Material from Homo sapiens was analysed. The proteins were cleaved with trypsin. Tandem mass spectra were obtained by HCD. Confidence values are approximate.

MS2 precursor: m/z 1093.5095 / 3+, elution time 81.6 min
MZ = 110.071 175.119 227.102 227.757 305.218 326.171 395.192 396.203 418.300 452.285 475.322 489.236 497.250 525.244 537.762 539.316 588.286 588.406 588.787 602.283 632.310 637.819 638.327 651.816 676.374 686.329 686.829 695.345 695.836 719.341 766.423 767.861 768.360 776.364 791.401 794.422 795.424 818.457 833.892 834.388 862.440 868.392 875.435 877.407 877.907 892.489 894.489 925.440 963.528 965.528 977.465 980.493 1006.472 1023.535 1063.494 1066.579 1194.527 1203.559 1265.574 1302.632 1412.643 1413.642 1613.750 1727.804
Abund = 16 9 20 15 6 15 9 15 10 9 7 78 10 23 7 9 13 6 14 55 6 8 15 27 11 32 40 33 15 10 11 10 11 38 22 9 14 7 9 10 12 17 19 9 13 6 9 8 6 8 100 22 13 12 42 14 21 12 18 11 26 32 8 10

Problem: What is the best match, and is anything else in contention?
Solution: [TMTpro]-FSHDADPEVSYNSIFAMGMVGSGTNNAR
Confidence: high, 99%

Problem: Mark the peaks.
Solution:
110.07: imm H
175.12: y1
227.10: int. PE
326.17: int. PEV
396.20: b4++
452.29: b1
489.24: b6++
537.76: b7++
539.32: b2
602.28: b8++
632.31: y6
651.82: b9++
676.37: b3
686.33: b10-H2O++
686.83: b10-H2O++ iso1
719.34: y7
767.86: b11-H2O++
768.36: b11-H2O++ iso1
776.36: y8
791.40: b4
833.89: b12++
834.39: b12++ iso1
862.44: b5
868.39: b13-H2O++
875.44: y9
877.41: b13++
877.91: b13++ iso1
925.44: b14-NH3++
977.47: b6
1006.47: y10
1063.49: y11
1194.53: y12
1203.56: b8
1265.57: y13
1302.63: b9
1412.64: y14
1413.64: y14 iso1